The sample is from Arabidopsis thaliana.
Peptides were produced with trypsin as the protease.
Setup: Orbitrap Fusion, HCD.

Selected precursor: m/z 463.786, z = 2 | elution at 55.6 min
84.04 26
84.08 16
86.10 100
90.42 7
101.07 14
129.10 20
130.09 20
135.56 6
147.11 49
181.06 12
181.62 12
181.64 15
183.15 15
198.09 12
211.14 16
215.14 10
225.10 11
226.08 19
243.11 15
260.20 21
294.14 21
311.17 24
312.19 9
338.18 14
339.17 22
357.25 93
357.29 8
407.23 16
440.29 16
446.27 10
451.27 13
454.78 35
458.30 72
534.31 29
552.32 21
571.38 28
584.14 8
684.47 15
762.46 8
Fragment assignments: 147.11 is y1 | 260.20 is y2 | 357.25 is y3 | 458.30 is y4 | 571.38 is y5 | 684.47 is y6 | 243.11 is b2 | 129.10 is y1-H2O | 130.09 is y1-NH3 | 440.29 is y4-H2O | 225.10 is b2-H2O | 226.08 is b2-NH3 | 338.18 is b3-H2O | 339.17 is b3-NH3 | 451.27 is b4-H2O | 552.32 is b5-H2O | 101.07 is a1 | 454.78 is parent-H2O^2+ | 183.15 is int(PL-CO) | 211.14 is int(PL) | 215.14 is int(LT) | 312.19 is int(LTP) | 84.04 is immonium Q-NH3 | 84.08 is immonium K-NH3 | 86.10 is immonium L/I
Rank 1: QNLLTPLK - high
PTMs: none
Chemical formula: C42H75N11O12
Bonds covered: 6 of 7
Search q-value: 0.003
Order not shown by the fragments: Q1-N2